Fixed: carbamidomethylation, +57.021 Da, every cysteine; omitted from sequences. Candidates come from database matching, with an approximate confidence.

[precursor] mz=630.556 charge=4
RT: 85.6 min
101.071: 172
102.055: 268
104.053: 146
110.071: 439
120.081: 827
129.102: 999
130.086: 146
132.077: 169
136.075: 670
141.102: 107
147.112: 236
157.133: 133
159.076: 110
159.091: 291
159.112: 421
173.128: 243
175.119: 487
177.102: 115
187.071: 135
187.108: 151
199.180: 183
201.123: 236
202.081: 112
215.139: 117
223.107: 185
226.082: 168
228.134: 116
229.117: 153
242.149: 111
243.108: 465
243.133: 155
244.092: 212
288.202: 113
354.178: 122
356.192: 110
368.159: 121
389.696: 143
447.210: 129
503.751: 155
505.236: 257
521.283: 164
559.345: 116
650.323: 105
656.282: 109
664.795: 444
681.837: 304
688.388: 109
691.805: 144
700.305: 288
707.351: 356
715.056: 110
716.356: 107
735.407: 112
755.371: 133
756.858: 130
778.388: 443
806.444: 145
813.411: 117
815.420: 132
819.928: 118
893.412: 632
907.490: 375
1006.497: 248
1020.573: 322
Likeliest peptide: HGKELGGESNFGDALLDAGESMKR with an M+1 precursor
Estimated confidence: probable
Calculated monoisotopic mass: 2517.1918 Da; Source protein: Endophilin-A2 (SH3GL1, Q99961); Position in protein: 100-123; Neutral mass: 2518.195 Da (M+1 peak); Order not shown by the fragments: H1-N10, G12-D13, A14-L15, S21-K23
Identified fragments: 175.119 (y1); 521.283 (y4); 650.323 (y5); 707.351 (y6); 354.178 (y6++); 778.388 (y7); 389.696 (y7++); 893.412 (y8); 447.210 (y8++); 1006.497 (y9); 503.751 (y9++); 681.837 (y13++); 755.371 (y14++); 505.236 (b10++); 664.795 (b13++); 756.858 (b15++); 656.282 (b13-NH3++); 691.805 (b14-NH3++); 159.076 (GE-CO internal); 187.071 (GE internal); 201.123 (LD-CO internal); 202.081 (SN internal); 215.139 (EL-CO internal); 226.082 (GGE-H2O internal); 228.134 (LGG internal); 229.117 (LD internal); 243.133 (EL internal); 244.092 (GGE internal); 102.055 (Imm-E); 104.053 (Imm-M); 110.071 (Imm-H); 120.081 (Imm-F)

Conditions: Source species: Homo sapiens. Peptides were produced with trypsin as the protease. Fragmentation was done with HCD.